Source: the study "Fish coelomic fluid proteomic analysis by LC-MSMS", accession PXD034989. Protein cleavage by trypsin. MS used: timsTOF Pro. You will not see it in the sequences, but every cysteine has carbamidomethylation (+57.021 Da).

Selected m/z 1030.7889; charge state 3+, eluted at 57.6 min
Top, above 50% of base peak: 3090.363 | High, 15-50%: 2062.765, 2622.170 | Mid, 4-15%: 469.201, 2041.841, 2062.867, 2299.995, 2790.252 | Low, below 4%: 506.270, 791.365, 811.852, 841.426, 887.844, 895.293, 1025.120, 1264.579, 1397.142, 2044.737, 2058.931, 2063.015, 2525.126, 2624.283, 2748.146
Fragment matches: y4 (506.270); y7 +PTH (841.426); y21 (2299.995); y23 +PQ (2525.126); y24 +P (2622.170); y26 +PA (2790.252); b6 (469.201); b9 +PPQ (791.365); b27 (2748.146); p-17^3 (1025.120); p (3090.363)
Best candidate: GAGDPAPPQPETPEDMASSGDLEPTHYPAR [0.60] or other [0.40]
Neutral mass: 3089.345 Da